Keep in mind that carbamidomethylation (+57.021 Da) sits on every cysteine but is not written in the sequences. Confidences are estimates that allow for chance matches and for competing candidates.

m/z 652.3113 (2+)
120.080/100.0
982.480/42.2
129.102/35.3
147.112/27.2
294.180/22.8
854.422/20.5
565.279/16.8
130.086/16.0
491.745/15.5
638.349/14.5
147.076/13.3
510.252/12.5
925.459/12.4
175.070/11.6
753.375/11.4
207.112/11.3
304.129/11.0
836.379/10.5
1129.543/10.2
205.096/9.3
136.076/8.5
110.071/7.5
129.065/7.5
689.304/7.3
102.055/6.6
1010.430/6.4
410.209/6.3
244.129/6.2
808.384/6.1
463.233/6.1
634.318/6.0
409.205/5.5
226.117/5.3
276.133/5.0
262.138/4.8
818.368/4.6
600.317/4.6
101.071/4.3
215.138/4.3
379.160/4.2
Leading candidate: SSFGATDKSEFK (99%)
Modified residues: none; Calculated mass: 1302.6092 Da; Intensity explained: 83%; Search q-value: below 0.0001; Protein: Uncharacterized protein (MEDL_52013, A0A8S3U1C7); Residues: 260-271; Observed mass: 1302.608 Da
Fragment matches:
| m/z | ion |
|---|---|
| 147.112 | y1 +K |
| 294.180 | y2 +F |
| 510.252 | y4 +SE |
| 638.349 | y5 +K |
| 753.375 | y6 +D |
| 854.422 | y7 +T |
| 925.459 | y8 +A |
| 463.233 | y8^2+ |
| 982.480 | y9 +G |
| 491.745 | y9^2+ |
| 1129.543 | y10 +F |
| 565.279 | y10^2+ |
| 175.070 | b2 +SS |
| 379.160 | b4 +FG |
| 1010.430 | b10 |
| 129.102 | y1-18 |
| 130.086 | y1-17 |
| 304.129 | b3-18 |
| 147.076 | a2 |
| 101.071 | int. GA-28 |
| 129.065 | int. GA |
| 205.096 | int. FG |
| 244.129 | int. DK |
| 276.133 | int. FGA |
| 102.055 | imm E |
| 120.080 | imm F |

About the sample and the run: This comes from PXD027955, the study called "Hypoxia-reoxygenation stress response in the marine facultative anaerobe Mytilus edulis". The sample analysed here came from Mytilus edulis. The sample: material: digestive gland mitochondria; extract: phosphoprotein enrichment; treatment: hypoxia-reoxygenation (10 min anoxia, 15 min reoxygenation). Protein cleavage by trypsin. Instrument: Q Exactive.